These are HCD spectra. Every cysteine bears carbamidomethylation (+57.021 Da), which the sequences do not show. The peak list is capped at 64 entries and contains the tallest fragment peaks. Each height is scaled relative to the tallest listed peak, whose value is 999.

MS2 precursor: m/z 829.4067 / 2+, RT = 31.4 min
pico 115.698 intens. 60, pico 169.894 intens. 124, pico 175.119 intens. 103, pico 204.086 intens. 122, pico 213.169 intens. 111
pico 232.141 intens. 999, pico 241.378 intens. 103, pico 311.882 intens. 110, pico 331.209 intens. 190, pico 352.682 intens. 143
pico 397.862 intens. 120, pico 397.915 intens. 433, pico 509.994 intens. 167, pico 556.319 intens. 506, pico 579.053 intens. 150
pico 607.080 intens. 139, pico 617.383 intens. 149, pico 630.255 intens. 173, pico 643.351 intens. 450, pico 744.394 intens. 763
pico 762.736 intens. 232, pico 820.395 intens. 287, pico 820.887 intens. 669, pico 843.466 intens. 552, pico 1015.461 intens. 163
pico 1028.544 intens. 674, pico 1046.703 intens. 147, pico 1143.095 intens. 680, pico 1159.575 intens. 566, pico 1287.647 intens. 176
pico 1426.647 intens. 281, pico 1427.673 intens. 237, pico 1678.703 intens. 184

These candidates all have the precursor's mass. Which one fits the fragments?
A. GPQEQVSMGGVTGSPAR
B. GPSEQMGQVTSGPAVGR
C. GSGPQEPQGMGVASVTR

Candidate B: GPSEQMGQVTSGPAVGR. How many b and y ions match? 2 for A, 13 for B and 1 for C.

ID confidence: 0.99
Peak assignments: {"175.119": "y1", "232.141": "y2", "331.209": "y3", "556.319": "y6", "643.351": "y7", "744.394": "y8", "843.466": "y9", "1028.544": "y11", "1159.575": "y12", "1287.647": "y13", "630.255": "b6", "1015.461": "b10", "1426.647": "b15", "820.395": "p-H2O²⁺", "820.887": "p-NH3²⁺"}